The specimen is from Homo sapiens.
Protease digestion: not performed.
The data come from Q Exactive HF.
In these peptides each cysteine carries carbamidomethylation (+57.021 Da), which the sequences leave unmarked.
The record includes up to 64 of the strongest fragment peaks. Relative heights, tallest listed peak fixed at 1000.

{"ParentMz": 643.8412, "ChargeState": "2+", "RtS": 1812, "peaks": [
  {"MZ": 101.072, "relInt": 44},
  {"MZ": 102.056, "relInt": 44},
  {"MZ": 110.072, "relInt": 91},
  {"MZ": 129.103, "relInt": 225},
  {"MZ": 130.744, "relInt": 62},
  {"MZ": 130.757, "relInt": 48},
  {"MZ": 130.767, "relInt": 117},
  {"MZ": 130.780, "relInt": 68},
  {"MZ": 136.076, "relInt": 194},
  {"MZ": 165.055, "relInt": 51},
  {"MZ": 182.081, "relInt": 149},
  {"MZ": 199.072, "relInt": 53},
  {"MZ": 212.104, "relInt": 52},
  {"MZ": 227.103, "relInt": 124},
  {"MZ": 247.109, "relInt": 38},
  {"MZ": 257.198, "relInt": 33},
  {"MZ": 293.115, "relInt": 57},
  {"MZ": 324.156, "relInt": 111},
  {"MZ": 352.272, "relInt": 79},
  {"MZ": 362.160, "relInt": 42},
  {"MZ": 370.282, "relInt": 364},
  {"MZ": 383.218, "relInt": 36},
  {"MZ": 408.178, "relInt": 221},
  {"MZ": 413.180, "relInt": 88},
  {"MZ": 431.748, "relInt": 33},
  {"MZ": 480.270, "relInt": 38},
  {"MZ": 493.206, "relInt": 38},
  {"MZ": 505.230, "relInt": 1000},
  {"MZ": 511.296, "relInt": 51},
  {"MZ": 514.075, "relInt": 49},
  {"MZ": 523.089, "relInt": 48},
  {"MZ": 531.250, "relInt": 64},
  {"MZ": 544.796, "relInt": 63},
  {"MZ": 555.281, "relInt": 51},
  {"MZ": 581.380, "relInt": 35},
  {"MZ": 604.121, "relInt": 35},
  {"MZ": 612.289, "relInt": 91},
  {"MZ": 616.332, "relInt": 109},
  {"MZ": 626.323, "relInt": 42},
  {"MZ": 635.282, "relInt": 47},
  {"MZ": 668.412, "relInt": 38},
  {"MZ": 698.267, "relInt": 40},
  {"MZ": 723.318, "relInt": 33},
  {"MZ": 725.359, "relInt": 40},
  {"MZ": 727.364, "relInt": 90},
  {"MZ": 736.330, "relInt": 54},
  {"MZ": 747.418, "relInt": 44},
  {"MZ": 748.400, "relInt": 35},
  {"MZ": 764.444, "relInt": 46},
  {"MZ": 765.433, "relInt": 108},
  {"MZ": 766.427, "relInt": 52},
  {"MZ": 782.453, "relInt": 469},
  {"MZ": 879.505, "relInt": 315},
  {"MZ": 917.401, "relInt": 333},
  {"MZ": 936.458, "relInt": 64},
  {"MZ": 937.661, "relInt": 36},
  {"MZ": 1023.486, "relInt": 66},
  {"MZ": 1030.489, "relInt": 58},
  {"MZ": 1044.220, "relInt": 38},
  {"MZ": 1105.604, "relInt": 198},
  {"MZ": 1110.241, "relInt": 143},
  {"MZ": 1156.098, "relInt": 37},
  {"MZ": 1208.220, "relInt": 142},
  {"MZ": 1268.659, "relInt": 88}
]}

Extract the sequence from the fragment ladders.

The precursor ion at m/z 643.8412 carries charge 2+, so its neutral mass is 1285.668 Da.

Reading from the C-terminal end, the y series starts at water plus a proton (19.018):
y1 182.081: +163.063 = Y
y3 408.178: +226.097 = maybe E + P; order not shown
y4 505.230: +97.052 = P
y ion 917.401: +412.171 = a stretch that the mass alone does not identify
y ion 1030.489: +113.088 = L/I
The last y ion falls 256.19 short of MH+, which corresponds to possibly K + K

b series, read from the N-terminus, beginning at a proton (1.007):
b2 257.198: +256.191 = possibly K + K
b3 370.282: +113.084 = L/I
b5 581.380: +211.098 = maybe N + P; order not shown
b6 668.412: +87.032 = S
b7 782.453: +114.041 = N
b8 879.505: +97.052 = P
b10 1105.604: +226.099 = maybe E + P; order not shown
From: last b ion; to: whole peptide (MH+ - H2O); difference: 163.06 = Y

Together the steps give [256.191 Da]L[211.098 Da]SNP[226.099 Da]Y, with each open stretch written as its mass. Read L as L or I.

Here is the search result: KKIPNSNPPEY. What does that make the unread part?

256.191 Da is KK, whose residues add up to 256.190.
211.098 Da is PN, whose residues add up to 211.096.
226.099 Da is PE, whose residues add up to 226.095.
The peptide's calculated mass is 1285.667 Da.

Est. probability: 0.99
Peak assignments: 505.230 = y4, 782.453 = b7, 370.282 = b3, 917.401 = y8, 879.505 = b8, 408.178 = y3, 1105.604 = b10, 136.076 = imm Y, 182.081 = y1, 227.103 = PE internal, 324.156 = PPE internal, 765.433 = b7-NH3, 413.180 = PNSN internal, 352.272 = b3-H2O, 544.796 = b10-NH3^2+, 1030.489 = y9, 293.115 = y2-H2O, 212.104 = PN internal, 764.444 = b7-H2O, 102.056 = imm E, 668.412 = b6, 480.270 = b9-NH3^2+, 383.218 = b7-NH3^2+, 581.380 = b5, 257.198 = b2, 431.748 = b8-NH3^2+